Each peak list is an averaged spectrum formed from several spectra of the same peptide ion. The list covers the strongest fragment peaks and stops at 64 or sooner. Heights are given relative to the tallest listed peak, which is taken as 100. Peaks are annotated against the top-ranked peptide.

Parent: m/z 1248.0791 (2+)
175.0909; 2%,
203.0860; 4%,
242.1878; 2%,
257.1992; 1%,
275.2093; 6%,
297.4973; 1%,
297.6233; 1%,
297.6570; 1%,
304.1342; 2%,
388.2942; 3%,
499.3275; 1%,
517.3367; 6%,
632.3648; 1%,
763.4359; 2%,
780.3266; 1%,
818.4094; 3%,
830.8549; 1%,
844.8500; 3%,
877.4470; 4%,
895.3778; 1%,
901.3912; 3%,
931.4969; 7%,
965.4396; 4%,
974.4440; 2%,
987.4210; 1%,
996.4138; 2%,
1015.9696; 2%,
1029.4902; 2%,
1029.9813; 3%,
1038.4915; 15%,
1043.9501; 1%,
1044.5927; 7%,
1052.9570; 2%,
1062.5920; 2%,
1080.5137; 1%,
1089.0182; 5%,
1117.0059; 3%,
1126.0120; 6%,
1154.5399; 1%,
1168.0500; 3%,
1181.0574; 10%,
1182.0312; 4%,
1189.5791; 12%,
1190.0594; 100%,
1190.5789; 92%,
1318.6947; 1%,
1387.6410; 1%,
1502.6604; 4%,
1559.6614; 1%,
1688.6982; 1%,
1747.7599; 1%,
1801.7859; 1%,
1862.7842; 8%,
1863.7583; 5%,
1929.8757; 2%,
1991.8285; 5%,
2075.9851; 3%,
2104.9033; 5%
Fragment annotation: 275.21 (y2 +KK) | 388.29 (y3 +L) | 517.34 (y4 +E) | 632.36 (y5 +D) | 877.45 (y7 +NM) | 1318.69 (y11) | 203.09 (b2 +AM) | 304.13 (b3 +T) | 257.20 (y2-18) | 499.33 (y4-18) | 175.09 (a2)
Rank 1: AMTPGC(cam)TVQAC(cam)GLRDNMDELKK - 0.90
Theoretical neutral mass: 2494.1437 Da
Cleavages seen: 8 of 21

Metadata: The sample originates from Escherichia coli. Ion dissociation was performed by HCD.